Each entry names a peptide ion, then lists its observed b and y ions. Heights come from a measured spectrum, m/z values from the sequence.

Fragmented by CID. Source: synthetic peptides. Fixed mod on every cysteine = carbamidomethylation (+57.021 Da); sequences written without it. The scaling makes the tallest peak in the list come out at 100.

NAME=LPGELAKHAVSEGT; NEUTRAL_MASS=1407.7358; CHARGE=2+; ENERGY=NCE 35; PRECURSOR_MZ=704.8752
211.144,1 b2;
268.166,2 b3;
355.216,2 b7²⁺;
393.162,9 y4;
397.208,15 b4;
414.714,2 y8²⁺;
423.745,6 b8²⁺;
450.233,4 y9²⁺;
459.264,5 b9²⁺;
492.230,6 y5;
506.775,7 y10²⁺;
508.798,17 b10²⁺;
510.292,14 b5;
552.314,21 b11²⁺;
563.267,9 y6;
571.296,9 y11²⁺;
581.329,15 b6;
599.807,30 y12²⁺;
616.835,100 b12²⁺;
645.346,94 b13²⁺;
648.333,68 y13²⁺;
709.424,4 b7;
828.421,26 y8;
846.483,3 b8;
899.458,22 y9;
917.520,18 b9;
1012.542,14 y10;
1016.589,60 b10;
1103.621,7 b11;
1141.585,2 y11;
1198.606,9 y12;
1289.685,1 b13

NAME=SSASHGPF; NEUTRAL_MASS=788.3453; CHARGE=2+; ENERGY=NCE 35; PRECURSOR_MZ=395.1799
166.086,17 y1;
175.071,32 b2;
229.113,1 y4²⁺;
235.603,2 b5²⁺;
246.108,2 b3;
263.139,7 y2;
264.114,1 b6²⁺;
308.148,17 y6²⁺;
312.640,9 b7²⁺;
320.160,8 y3;
333.140,2 b4;
351.664,12 y7²⁺;
457.219,4 y4;
470.199,5 b5;
527.221,6 b6;
544.251,25 y5;
615.289,100 y6;
624.274,9 b7;
702.321,6 y7

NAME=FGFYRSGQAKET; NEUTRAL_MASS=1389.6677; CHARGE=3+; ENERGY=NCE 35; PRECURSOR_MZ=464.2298
205.097,17 b2;
336.169,2 b5²⁺;
352.166,5 b3;
377.203,1 y3;
408.195,2 b7²⁺;
438.730,7 y8²⁺;
448.240,4 y4;
472.225,1 b8²⁺;
507.743,1 b9²⁺;
520.262,75 y9²⁺;
571.791,4 b10²⁺;
576.299,2 y5;
593.796,100 y10²⁺;
622.307,85 y11²⁺;
636.312,10 b11²⁺;
720.352,1 y7

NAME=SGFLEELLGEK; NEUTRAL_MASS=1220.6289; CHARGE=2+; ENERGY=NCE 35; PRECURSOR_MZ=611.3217
276.155,4 y2;
292.129,42 b3;
333.177,60 y3;
405.213,20 b4;
446.261,27 y4;
465.761,3 y8²⁺;
534.256,19 b5;
539.295,44 y9²⁺;
559.345,18 y5;
567.806,2 y10²⁺;
663.298,9 b6;
688.388,48 y6;
776.383,20 b7;
817.430,100 y7;
889.467,46 b8;
930.514,66 y8;
946.488,6 b9;
1075.531,17 b10;
1077.583,5 y9

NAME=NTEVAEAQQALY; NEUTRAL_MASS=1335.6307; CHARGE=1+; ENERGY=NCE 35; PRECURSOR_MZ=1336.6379
444.209,1 b4;
494.261,1 y4;
515.246,1 b5;
622.320,5 y5;
644.289,3 b6;
693.357,3 y6;
715.326,8 b7;
822.399,3 y7;
843.384,10 b8;
893.436,4 y8;
971.443,20 b9;
992.505,2 y9;
1042.480,62 b10;
1121.547,8 y10;
1155.564,100 b11